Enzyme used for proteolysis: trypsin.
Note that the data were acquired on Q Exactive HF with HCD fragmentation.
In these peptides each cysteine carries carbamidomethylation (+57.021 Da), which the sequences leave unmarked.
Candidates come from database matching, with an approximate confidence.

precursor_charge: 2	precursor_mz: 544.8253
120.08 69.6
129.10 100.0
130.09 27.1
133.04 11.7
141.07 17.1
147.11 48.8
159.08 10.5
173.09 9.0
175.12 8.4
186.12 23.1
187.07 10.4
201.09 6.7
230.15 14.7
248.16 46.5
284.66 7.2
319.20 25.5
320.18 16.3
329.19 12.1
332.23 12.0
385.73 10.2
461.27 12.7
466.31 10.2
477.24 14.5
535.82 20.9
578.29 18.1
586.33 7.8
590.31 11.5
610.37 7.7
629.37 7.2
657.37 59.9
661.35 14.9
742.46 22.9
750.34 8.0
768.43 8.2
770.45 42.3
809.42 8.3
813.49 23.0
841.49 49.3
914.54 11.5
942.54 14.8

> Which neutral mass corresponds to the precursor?
Applying (m/z − 1.00728) × 2 yields 1087.636 Da.

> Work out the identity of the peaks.
129.10: y1-H2O, 130.09: y1-NH3, 141.07: internal SA-H2O, 147.11: y1, 159.08: internal SA, 173.09: internal TA, 230.15: y2-H2O, 248.16: y2, 284.66: b6-H2O²⁺, 319.20: y3, 320.18: b7-H2O²⁺, 385.73: b8²⁺, 535.82: parent-H2O²⁺, 586.33: b6, 629.37: a7, 657.37: b7, 742.46: a8, 770.45: b8, 813.49: a9, 841.49: b9, 914.54: a10, 942.54: b10

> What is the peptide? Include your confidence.
RTAAVSAIATK, probability 99%
Another precursor seems to contribute: ADDKETCFAEEGKK, 3+, precursor 543.25. Ions: 187.07: b2, 332.23: y3, 461.27: y4, 590.31: y5, 661.35: y6